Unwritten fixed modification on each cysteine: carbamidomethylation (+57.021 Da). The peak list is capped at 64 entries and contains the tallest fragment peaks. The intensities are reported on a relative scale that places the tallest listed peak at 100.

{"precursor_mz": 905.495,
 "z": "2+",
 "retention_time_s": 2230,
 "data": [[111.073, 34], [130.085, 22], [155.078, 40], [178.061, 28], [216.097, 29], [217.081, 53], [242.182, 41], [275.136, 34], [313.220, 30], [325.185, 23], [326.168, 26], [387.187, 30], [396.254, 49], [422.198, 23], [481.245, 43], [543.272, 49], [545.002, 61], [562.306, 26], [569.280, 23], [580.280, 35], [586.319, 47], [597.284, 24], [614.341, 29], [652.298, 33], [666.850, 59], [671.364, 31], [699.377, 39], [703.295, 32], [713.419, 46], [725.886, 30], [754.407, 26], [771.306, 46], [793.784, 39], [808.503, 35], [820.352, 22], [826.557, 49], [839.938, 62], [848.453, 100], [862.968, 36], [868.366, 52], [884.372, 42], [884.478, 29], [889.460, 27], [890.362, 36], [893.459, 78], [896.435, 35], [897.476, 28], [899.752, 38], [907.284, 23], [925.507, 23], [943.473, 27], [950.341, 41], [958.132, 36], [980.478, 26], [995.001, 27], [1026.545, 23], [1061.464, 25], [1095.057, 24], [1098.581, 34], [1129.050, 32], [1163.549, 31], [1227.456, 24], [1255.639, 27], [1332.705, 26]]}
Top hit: LKDKEVAFWTNLFAK
ID confidence: fairly high, 90%
Chemical formula: C87H132N20O22
Theoretical neutral mass: 1808.9825 Da
Bonds covered: 5 of 14
Observed mass: 1808.975 Da
Annotation:
  130.085 y1-NH3
  242.182 b2
  614.341 b5
  666.850 b11(2+)
  713.419 b6
  839.938 y14-H2O(2+)
  1026.545 y8
  1332.705 b11

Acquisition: Taxon: Homo sapiens. Sample details: strain: HepaRG; material: differentiated HepaRG cells; genotype: vector control. The proteins were cleaved with trypsin. MS/MS acquired on 6550 iFunnel Q-TOF LC/MS.